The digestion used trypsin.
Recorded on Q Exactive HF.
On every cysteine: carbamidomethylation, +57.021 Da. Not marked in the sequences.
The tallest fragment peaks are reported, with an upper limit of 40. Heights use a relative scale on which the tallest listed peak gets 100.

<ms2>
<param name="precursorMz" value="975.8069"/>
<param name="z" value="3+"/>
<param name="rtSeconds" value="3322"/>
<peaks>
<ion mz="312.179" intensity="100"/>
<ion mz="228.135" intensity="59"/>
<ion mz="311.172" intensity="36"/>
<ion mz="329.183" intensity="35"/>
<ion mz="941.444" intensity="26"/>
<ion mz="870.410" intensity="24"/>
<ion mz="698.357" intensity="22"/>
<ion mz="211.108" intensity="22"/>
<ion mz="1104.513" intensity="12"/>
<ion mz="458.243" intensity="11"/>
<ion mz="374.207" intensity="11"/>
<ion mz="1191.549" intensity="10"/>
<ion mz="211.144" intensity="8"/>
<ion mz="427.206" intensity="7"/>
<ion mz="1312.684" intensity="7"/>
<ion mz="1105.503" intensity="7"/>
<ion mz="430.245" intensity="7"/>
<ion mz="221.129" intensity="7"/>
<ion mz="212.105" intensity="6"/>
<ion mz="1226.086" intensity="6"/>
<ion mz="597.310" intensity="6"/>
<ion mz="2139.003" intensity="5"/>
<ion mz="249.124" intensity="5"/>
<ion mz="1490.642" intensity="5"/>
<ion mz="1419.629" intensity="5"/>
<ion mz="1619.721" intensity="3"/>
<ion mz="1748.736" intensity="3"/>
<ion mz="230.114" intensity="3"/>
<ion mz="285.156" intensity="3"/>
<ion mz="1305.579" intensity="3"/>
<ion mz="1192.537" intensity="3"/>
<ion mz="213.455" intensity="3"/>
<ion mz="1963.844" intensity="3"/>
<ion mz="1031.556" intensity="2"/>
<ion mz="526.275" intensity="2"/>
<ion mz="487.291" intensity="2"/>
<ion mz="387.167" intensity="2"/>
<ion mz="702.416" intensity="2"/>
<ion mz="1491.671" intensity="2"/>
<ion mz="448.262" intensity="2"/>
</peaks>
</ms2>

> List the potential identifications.
VQTFPLYLSKEEANNSYAGDTAVDHR
How sure: 99%

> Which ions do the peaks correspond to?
{"b(2)-17": 211.108, "internal-PL": 211.144, "internal-QT-18": 212.105, "internal-TF-28": 221.129, "b(2)": 228.135, "internal-QT": 230.114, "internal-TF": 249.124, "b(3)-18": 311.172, "y(2)": 312.179, "b(3)": 329.183, "internal-PLY": 374.207, "y(3)": 427.206, "b(4)-18": 458.243, "internal-PLYL": 487.291, "y(4)": 526.275, "y(5)": 597.310, "y(6)": 698.357, "internal-PLYLSK": 702.416, "y(8)": 870.410, "y(9)": 941.444, "b(9)-18": 1031.556, "y(10)": 1104.513, "y(11)": 1191.549, "y(12)": 1305.579, "y(13)": 1419.629, "y(14)": 1490.642, "y(15)": 1619.721, "y(16)": 1748.736, "y(18)": 1963.844}